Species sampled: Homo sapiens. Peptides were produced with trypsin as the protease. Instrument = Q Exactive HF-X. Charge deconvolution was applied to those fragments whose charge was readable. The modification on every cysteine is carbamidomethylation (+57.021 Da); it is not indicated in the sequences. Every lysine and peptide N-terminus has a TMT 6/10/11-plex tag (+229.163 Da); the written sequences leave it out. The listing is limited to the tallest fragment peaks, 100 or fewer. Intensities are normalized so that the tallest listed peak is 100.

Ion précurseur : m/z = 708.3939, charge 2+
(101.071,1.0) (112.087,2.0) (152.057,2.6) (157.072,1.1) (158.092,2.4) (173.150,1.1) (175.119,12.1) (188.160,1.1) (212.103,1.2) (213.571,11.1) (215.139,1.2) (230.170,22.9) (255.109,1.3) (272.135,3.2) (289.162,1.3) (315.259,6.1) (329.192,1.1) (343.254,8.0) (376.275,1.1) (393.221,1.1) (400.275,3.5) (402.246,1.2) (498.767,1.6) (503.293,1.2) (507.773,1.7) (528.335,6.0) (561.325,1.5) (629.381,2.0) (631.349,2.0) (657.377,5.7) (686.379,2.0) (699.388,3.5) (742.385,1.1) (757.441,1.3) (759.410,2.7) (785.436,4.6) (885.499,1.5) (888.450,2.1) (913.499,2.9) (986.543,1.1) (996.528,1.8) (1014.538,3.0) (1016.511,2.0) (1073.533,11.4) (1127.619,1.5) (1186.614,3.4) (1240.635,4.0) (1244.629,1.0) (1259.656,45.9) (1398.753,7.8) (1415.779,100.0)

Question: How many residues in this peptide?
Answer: 10 residues.

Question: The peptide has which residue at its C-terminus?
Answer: Arginine [R].

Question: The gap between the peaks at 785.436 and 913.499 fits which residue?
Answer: Difference 128.063, in line with glutamine (Q) (residue mass 128.059).

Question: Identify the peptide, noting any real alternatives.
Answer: LGQEQQTLNR
Conf.: 99%

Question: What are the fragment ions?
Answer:
| m/z | ion |
|---|---|
| 101.07 | Q immonium |
| 112.09 | R-NH3 immonium |
| 158.09 | y1-NH3 |
| 175.12 | y1 |
| 230.17 | cleaved tag |
| 272.14 | y2-NH3 |
| 289.16 | y2 |
| 315.26 | a1 |
| 343.25 | b1 |
| 400.28 | b2 |
| 402.25 | y3 |
| 503.29 | y4 |
| 528.34 | b3 |
| 629.38 | a4 |
| 631.35 | y5 |
| 657.38 | b4 |
| 699.39 | precursor-H2O++ |
| 742.39 | y6-NH3 |
| 757.44 | a5 |
| 759.41 | y6 |
| 785.44 | b5 |
| 885.50 | a6 |
| 888.45 | y7 |
| 913.50 | b6 |
| 986.54 | a7 |
| 996.53 | b7-H2O |
| 1014.54 | b7 |
| 1016.51 | y8 |
| 1073.53 | y9 |
| 1127.62 | b8 |
| 1415.78 | precursor |

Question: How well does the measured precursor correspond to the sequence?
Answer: The calculated value is m/z 708.3938, and the resulting error is +0.1 ppm.

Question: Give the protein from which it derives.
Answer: Cingulin (CGN, Q9P2M7), residues 812 to 821.

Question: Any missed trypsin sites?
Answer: None.

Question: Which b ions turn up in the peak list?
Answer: b1, b2, b3, b4, b5, b6, b7 and b8.